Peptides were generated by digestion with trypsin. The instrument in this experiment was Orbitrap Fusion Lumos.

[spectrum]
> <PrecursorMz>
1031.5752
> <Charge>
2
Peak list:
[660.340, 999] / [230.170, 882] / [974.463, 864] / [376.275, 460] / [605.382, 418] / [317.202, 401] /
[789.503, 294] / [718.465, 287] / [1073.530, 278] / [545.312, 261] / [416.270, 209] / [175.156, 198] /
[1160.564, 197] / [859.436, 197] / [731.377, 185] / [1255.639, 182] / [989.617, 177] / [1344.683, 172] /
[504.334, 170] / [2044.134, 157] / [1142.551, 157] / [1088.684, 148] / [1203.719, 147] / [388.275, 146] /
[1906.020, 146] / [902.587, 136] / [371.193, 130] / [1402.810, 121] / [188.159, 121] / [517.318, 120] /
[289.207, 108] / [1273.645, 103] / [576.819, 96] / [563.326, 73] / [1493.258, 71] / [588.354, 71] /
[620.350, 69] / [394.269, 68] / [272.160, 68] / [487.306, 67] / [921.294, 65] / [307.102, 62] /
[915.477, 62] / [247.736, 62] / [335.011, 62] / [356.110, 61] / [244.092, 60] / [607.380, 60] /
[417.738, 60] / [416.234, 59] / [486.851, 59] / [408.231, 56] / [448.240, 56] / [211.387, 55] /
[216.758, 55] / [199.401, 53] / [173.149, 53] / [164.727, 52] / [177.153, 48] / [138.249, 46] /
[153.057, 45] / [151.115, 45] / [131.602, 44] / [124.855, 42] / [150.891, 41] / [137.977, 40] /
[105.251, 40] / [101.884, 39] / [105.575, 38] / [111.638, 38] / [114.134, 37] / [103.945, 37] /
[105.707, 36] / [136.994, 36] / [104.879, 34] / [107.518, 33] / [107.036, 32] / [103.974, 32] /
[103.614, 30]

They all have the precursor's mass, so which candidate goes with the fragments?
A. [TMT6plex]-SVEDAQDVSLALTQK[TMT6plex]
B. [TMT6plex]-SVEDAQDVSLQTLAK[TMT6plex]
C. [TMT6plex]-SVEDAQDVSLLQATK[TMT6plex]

A - [TMT6plex]-SVEDAQDVSLALTQK[TMT6plex]. The matched b and y ions number 21 for A, 17 for B and 17 for C.

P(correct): 0.99
Ion assignments: tag ion = 230.170; internal QD = 244.092; internal SLA = 272.160; a1 = 289.207; b1 = 317.202; y1 = 376.275; a2 = 388.275; b2 = 416.270; y2-NH3 = 487.306; y2 = 504.334; a3 = 517.318; b3 = 545.312; y3-NH3 = 588.354; y3 = 605.382; b4 = 660.340; y4 = 718.465; b5 = 731.377; y5 = 789.503; b6 = 859.436; y6 = 902.587; b7 = 974.463; y7 = 989.617; b8 = 1073.530; y8 = 1088.684; b9-H2O = 1142.551; b9 = 1160.564; y9 = 1203.719; b10-H2O = 1255.639; b10 = 1273.645; b11 = 1344.683; y11 = 1402.810